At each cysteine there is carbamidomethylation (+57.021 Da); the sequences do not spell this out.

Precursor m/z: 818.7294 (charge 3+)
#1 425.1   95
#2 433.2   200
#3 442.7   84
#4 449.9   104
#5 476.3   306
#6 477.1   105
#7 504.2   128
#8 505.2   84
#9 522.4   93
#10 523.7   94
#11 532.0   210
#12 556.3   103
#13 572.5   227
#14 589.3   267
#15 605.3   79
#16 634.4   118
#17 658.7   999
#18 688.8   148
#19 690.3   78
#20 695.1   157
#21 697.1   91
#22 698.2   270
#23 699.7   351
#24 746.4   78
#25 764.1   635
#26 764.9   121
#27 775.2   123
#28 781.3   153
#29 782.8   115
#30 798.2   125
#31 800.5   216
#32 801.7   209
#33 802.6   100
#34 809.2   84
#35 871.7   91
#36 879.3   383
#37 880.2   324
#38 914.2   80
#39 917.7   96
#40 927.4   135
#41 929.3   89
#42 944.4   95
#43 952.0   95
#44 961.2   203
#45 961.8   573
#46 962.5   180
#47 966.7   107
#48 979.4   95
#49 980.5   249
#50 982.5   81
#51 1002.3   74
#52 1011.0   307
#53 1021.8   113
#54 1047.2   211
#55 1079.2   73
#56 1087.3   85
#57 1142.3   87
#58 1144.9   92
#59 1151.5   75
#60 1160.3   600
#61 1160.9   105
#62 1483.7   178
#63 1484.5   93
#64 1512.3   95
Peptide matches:
1) GFEVVYMTEPIDEYCVQQLK[+6.0201] | 90%
Modifications: a heavy SILAC label on K20
Chemical formula: C104[13C]6H166N24O35S2
Theoretical neutral mass: 2453.1590 Da
Intensity explained: 28%
Bond coverage: 10 of 19
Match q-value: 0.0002
Protein: Heat shock protein HSP 90-beta (Hsp90ab1, P11499)
Taxon: Mus musculus
Measured neutral mass: 2453.166 Da
Order not shown by the fragments: G1-V4, M7-T8, P10-E13, Q17-L19
Annotation:
b4	433.2
y4-H2O or a5	504.2
y4	522.4
b5	532.0
b6	695.1
y11(2+)	699.7
y12(2+)	764.1
y6	781.3
b15(2+)	917.7
b8	927.4
y7	944.4
y15(2+)	961.8
b16(2+)	966.7
y16-H2O(2+)	1002.3
b17-H2O(2+)	1021.8
b19(2+)	1151.5

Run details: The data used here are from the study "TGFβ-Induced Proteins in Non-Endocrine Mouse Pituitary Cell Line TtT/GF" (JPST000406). The specimen is from Mus musculus. Sample details: strain: TtT/GF; material: cultured cells; silac mix: vehicle (light) and SB431542 TGFβ receptor I inhibitor (heavy); fraction: fraction 2. Digestion of the proteins employed trypsin. Instrument for these spectra: LTQ Orbitrap. The fragment scans are low resolution (about ±0.5 m/z).